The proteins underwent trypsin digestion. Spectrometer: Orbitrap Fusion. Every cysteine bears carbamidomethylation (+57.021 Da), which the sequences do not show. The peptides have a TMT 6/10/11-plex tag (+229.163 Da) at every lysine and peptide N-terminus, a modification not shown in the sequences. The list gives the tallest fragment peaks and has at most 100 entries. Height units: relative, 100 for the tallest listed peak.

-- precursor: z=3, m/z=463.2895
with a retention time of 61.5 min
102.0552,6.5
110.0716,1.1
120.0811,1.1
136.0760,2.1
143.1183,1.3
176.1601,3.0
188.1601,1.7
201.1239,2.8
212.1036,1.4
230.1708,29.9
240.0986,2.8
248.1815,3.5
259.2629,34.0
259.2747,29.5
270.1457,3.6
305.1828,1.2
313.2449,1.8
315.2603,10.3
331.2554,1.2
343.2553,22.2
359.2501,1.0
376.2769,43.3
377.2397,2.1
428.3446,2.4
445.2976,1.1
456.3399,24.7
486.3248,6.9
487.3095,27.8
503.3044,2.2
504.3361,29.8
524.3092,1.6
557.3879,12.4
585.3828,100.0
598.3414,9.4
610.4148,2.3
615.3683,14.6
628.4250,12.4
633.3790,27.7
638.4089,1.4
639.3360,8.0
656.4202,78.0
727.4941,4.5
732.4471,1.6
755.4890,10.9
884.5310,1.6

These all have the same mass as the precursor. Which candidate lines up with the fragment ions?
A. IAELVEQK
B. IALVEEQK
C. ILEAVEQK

Candidate C, ILEAVEQK. Matching b and y ions: 8 for A, 6 for B and 10 for C.

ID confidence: 0.99
Peak assignments: 376.2769 (y1); 504.3361 (y2); 633.3790 (y3); 732.4471 (y4); 343.2553 (b1); 456.3399 (b2); 585.3828 (b3); 656.4202 (b4); 755.4890 (b5); 884.5310 (b6); 359.2501 (y1-17); 486.3248 (y2-18); 487.3095 (y2-17); 615.3683 (y3-18); 638.4089 (b4-18); 315.2603 (a1); 428.3446 (a2); 557.3879 (a3); 628.4250 (a4); 727.4941 (a5); 102.0552 (imm E); 230.1708 (tag ion)